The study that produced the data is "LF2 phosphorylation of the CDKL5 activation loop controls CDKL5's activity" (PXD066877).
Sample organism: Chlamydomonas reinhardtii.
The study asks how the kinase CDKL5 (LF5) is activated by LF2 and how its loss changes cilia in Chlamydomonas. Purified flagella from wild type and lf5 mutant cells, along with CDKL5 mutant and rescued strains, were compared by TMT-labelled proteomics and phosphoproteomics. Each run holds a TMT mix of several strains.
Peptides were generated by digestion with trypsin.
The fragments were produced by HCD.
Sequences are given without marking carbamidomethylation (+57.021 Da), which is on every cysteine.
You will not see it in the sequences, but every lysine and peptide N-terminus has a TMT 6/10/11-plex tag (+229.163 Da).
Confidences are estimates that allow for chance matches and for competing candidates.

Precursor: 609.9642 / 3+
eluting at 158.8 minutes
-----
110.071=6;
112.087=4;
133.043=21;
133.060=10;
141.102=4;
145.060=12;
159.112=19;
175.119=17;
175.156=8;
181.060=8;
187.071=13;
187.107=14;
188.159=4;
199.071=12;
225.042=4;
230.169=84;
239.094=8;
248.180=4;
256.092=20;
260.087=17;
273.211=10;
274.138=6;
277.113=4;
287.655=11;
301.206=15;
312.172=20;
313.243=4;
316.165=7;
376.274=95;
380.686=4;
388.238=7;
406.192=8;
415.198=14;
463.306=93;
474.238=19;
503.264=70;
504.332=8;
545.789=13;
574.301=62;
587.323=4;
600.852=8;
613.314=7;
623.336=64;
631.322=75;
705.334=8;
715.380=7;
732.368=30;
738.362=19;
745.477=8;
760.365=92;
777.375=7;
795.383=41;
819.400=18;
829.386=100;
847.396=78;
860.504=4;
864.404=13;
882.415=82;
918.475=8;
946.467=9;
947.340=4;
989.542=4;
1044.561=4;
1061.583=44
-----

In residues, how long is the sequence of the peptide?
14 residues.

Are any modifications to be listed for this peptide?
No, nothing to report.

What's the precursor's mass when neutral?
It comes to 1826.871 Da, via (m/z − 1.00728) × 3.

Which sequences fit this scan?
ASDAGESVSGDCSK (firm)

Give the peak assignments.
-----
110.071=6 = ?;
112.087=4 = ?;
133.043=21 = immonium C(cam);
133.060=10 = ?;
141.102=4 = ?;
145.060=12 = internal-SG;
159.112=19 = internal-SV-CO;
175.119=17 = ?;
175.156=8 = ?;
181.060=8 = ?;
187.071=13 = internal-DA;
187.107=14 = internal-SV;
188.159=4 = ?;
199.071=12 = ?;
225.042=4 = ?;
230.169=84 = tag ion;
239.094=8 = ?;
248.180=4 = ?;
256.092=20 = ?;
260.087=17 = internal-SGD;
273.211=10 = a1;
274.138=6 = internal-SVS;
277.113=4 = ?;
287.655=11 = ?;
301.206=15 = b1;
312.172=20 = y3++;
313.243=4 = ?;
316.165=7 = ?;
376.274=95 = y1;
380.686=4 = ?;
388.238=7 = b2;
406.192=8 = ?;
415.198=14 = ?;
463.306=93 = y2;
474.238=19 = ?;
503.264=70 = b3;
504.332=8 = ?;
545.789=13 = ?;
574.301=62 = b4;
587.323=4 = ?;
600.852=8 = ?;
613.314=7 = b5-H2O;
623.336=64 = y3;
631.322=75 = b5;
705.334=8 = ?;
715.380=7 = ?;
732.368=30 = a6;
738.362=19 = y4;
745.477=8 = ?;
760.365=92 = b6;
777.375=7 = y5-H2O;
795.383=41 = y5;
819.400=18 = a7;
829.386=100 = b7-H2O;
847.396=78 = b7;
860.504=4 = ?;
864.404=13 = y6-H2O;
882.415=82 = y6;
918.475=8 = a8;
946.467=9 = b8;
947.340=4 = ?;
989.542=4 = ?;
1044.561=4 = ?;
1061.583=44 = ?
-----